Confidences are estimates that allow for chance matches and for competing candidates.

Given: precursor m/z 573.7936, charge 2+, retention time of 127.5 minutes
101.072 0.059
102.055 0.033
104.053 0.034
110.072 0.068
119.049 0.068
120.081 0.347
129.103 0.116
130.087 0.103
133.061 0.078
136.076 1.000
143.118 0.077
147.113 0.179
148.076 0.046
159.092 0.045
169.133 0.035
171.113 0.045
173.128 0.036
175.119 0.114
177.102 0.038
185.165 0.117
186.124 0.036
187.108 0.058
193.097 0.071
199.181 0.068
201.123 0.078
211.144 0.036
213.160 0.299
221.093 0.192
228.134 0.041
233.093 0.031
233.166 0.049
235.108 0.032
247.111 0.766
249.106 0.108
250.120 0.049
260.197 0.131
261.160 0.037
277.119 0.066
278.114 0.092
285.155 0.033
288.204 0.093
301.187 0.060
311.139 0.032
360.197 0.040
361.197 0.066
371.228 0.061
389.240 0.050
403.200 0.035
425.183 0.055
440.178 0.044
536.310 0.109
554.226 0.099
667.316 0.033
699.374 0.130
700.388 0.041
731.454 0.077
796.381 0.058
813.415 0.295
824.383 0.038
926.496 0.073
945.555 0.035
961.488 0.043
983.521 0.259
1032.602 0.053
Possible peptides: {"YGINYFEIK": 0.99}
Mods: none
Calculated mass: 1145.5757 Da
Backbone bonds with an ion: 8 of 8
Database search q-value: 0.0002
Specificity: one end was not made by the enzyme
Fragment matches: 147.113 [y1], 260.197 [y2], 389.240 [y3], 536.310 [y4], 699.374 [y5], 813.415 [y6], 926.496 [y7], 983.521 [y8], 221.093 [b2], 129.103 [y1-H2O], 130.087 [y1-NH3], 371.228 [y3-H2O], 796.381 [y6-NH3], 193.097 [a2], 143.118 [GI-CO internal], 171.113 [GI internal], 228.134 [IN internal], 250.120 [NY-CO internal], 277.119 [FE internal], 278.114 [NY internal], 285.155 [GIN internal], 311.139 [YF internal], 425.183 [NYF internal], 554.226 [NYFE internal], 102.055 [E immonium], 120.081 [F immonium], 136.076 [Y immonium]

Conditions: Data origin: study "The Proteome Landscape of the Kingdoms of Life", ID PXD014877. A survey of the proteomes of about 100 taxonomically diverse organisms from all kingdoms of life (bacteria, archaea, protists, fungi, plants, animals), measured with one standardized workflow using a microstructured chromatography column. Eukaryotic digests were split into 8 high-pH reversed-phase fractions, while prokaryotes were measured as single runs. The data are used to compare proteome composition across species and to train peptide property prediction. Sample conditions: organism: Gallus gallus; fraction: high-pH fraction 7. Digestion enzyme: trypsin. Note that the data were acquired on Q Exactive with HCD fragmentation.